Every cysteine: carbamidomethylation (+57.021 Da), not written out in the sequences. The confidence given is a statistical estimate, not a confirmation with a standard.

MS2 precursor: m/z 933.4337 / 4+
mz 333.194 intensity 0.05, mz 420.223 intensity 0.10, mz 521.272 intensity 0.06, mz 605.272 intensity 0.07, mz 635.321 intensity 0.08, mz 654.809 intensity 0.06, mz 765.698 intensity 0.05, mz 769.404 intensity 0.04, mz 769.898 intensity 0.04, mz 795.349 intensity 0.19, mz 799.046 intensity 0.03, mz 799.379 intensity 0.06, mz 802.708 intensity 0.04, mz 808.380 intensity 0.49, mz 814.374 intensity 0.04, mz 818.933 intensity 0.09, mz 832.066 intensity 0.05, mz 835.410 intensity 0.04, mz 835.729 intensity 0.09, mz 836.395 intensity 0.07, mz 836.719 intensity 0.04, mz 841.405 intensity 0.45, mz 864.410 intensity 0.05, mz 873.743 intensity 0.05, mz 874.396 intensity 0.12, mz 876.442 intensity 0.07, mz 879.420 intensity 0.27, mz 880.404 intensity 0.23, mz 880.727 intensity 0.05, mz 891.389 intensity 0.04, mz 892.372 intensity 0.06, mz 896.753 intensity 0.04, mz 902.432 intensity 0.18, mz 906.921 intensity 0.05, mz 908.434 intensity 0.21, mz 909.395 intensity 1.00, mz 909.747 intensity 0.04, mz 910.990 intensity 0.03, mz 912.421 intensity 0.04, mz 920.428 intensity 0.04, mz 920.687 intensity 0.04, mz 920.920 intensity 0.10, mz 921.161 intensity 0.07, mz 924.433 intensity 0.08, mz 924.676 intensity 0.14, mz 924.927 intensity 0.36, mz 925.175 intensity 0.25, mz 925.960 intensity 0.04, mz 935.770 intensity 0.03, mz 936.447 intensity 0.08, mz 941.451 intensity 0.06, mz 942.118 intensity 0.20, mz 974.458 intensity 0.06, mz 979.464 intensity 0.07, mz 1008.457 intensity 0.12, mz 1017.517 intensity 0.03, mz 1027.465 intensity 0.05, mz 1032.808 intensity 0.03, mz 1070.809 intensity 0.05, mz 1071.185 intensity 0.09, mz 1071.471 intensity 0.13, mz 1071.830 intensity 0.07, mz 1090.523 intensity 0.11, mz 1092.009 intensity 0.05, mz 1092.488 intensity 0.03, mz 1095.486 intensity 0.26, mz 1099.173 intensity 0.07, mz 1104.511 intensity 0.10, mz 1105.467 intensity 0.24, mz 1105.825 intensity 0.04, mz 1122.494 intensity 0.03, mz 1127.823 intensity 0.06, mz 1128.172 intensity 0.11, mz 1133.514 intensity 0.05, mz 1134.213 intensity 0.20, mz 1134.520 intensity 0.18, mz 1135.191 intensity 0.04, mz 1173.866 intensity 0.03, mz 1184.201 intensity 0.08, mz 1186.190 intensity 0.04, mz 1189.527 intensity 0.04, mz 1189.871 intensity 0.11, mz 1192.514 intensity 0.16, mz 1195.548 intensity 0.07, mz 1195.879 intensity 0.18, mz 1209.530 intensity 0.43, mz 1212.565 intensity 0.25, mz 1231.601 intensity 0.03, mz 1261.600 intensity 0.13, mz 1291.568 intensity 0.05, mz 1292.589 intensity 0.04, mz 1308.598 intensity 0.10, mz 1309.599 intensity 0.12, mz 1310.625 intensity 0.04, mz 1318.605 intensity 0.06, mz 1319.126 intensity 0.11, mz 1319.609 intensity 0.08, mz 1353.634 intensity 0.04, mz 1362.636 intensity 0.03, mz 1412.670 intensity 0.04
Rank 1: PVNAGQPLHASSHQLVDNPGCNEVNSVNCNTSWK
Confidence: strong
Chemical formula: C155H240N50O54S2
Cleavages seen: 15 of 33
Taxon: Mus musculus
Neutral mass: 3729.706 Da
Peptide ends: one end was not made by the enzyme
Fragment assignments:
y2 333.19
y3 420.22
y4 521.27
y10 2+ 605.27
y5 635.32
y11 2+ 654.81
b15 2+ 769.40
y6 795.35
b23 3+ 808.38
b16 2+ 818.93
b24 3+ 841.41
b17 2+ 876.44
b25 3+ 879.42
y7-H2O 891.39
y7-NH3 892.37
b26 3+ 908.43
y7 909.40
b27 3+ 941.45
b28 3+ 979.46
y8 1008.46
b29 3+ 1032.81
b30 3+ 1070.81
b21 2+ 1090.52
y9 1095.49
b31 3+ 1104.51
b32 3+ 1133.51
y10-NH3 1192.51
b33 3+ 1195.55
b33 3+ isotope 1195.88
y10 1209.53
b24 2+ 1261.60
y11-NH3 1291.57
y11 1308.60
b25-H2O 2+ 1309.60
b25 2+ 1318.61
b26-NH3 2+ 1353.63

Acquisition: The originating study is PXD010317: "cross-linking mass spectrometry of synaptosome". Source organism: Mus musculus. The sample: run type: fraction series; strain: C57BL/6; material: cerebellum; extract: synaptosome fraction; treatment: DSSO cross-linking; fraction: SCX fraction 17. Digestion: trypsin. The fragmentation method was CID, and the measurements were made on LTQ Orbitrap Elite.